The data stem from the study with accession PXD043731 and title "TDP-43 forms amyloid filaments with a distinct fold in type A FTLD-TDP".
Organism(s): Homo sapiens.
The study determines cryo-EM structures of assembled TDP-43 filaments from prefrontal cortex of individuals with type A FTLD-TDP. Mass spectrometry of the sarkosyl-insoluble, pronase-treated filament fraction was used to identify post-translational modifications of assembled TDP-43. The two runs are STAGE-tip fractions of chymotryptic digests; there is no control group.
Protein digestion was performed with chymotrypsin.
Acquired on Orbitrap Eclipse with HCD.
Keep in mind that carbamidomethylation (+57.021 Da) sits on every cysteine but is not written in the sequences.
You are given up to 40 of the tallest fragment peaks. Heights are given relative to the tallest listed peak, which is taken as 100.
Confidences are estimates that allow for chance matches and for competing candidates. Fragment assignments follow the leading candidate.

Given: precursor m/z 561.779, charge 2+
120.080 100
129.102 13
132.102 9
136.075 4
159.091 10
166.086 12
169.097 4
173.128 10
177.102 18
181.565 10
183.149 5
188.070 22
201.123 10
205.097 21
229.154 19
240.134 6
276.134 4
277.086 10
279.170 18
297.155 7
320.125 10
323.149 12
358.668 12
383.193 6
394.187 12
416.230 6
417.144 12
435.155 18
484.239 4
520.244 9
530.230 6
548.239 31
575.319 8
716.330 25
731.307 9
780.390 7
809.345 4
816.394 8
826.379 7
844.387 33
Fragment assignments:
| m/z | ion |
|---|---|
| 132.102 | y1 |
| 279.170 | y2 |
| 575.319 | y6 |
| 277.086 | b2 |
| 435.155 | b4 |
| 548.239 | b5 |
| 716.330 | b7 |
| 844.387 | b9 |
| 417.144 | b4-H2O |
| 484.239 | b5-CH4SO |
| 530.230 | b5-H2O |
| 780.390 | b9-CH4SO |
| 826.379 | b9-H2O |
| 520.244 | a5 |
| 816.394 | a9 |
| 169.097 | PA internal |
| 177.102 | GF-CO internal |
| 205.097 | GF internal |
| 240.134 | PAA internal |
| 276.134 | AGF internal |
| 297.155 | PAAG internal |
| 120.080 | immonium F |
Putative peptide: M(+15.99)ESALPAAGFL (0.99)
PTMs: oxidation on M1
Elemental formula: C50H79N11O16S
Matched intensity: 66%
Cleavages seen: 6 of 10
From protein: Very-long-chain 3-oxoacyl-CoA reductase (HSD17B12, Q53GQ0)
Residues: 1-11
Residues the ladder does not order: M1-E2, S3-A4, P6-A7, A8-G9